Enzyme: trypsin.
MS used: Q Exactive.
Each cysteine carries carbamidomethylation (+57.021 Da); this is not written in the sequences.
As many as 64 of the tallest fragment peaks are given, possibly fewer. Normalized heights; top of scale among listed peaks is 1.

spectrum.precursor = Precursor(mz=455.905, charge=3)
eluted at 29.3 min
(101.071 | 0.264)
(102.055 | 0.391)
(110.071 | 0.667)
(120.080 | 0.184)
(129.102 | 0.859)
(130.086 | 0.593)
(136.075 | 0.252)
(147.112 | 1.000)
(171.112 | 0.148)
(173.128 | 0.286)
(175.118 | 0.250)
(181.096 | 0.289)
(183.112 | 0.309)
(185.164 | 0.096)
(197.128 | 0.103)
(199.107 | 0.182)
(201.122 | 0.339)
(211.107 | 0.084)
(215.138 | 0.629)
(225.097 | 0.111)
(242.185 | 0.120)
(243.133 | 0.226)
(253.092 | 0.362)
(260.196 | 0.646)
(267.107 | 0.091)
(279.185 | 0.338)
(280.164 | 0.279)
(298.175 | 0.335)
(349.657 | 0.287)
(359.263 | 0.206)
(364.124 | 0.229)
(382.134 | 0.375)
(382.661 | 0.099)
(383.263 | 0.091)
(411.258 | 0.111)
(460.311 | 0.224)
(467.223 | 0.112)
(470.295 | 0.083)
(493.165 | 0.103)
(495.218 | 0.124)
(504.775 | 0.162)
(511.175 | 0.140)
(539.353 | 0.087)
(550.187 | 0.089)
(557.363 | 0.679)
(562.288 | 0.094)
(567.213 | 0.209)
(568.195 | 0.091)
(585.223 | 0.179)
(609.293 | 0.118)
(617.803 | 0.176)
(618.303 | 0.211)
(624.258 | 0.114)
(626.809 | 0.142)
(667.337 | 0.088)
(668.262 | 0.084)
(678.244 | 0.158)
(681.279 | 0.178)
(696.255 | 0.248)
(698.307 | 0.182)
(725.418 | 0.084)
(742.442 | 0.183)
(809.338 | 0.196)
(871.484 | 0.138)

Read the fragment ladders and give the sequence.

The precursor ion at m/z 455.905 carries charge 3+, so its neutral mass is 1364.693 Da.

y fragments, read from the C-terminus, starting with one water and one proton (19.018):
y1 147.112: +128.094 = K
y2 260.196: +113.084 = L/I
y3 359.263: +99.067 = V
y4 460.311: +101.048 = T
y5 557.363: +97.052 = P
y7 742.442: +185.079 = maybe A + N, or G + Q; order not shown
y8 871.484: +129.042 = E
Delta (MH+ - last y): 494.22 = an unassigned stretch

b series (read from the N-terminus; start 1.007, a proton):
b2 243.133: +242.126 = maybe E + L/I, or K + N; order not shown
b4 495.218: +252.085 = maybe D + H; order not shown
b5 624.258: +129.040 = E
b6 681.279: +57.021 = G
b7 809.338: +128.059 = Q

These singly charged ions give only part of the sequence: <gap 242.126><gap 252.085>EGQPTVLK. I and L are not distinguished.

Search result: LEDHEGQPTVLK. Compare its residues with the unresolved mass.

The gap of 242.126 is LE, calculated 242.127.
The gap of 252.085 is DH, calculated 252.086.
The whole peptide comes to 1364.694 Da, against 1364.693 measured.

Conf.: confident, 99%
Annotation:
mz,ion
147.11,y1
129.10,y1-18
557.36,y5
110.07,Imm-H
260.20,y2
215.14,a2
130.09,y1-17
102.06,Imm-E
382.13,int. EDH
253.09,int. DH
201.12,int. TV
279.19,y5^2
298.18,int. PTV
183.11,int. TV-18
181.10,int. PT-18
173.13,int. TV-28
280.16,int. PTV-18
101.07,Imm-Q
364.12,int. EDH-18
243.13,b2
460.31,y4
618.30,y11-18^2 isotope
359.26,y3
809.34,b7
742.44,y7
199.11,int. PT
681.28,b6
617.80,y11-18^2
504.78,y9^2
171.11,int. PT-28
626.81,y11^2
511.18,int. EDHE
871.48,y8
495.22,b4
242.19,y2-18
624.26,b5
467.22,a4
225.10,int. DH-28
411.26,int. PTVL
562.29,y10^2
267.11,int. HE
539.35,y5-18
725.42,y7-17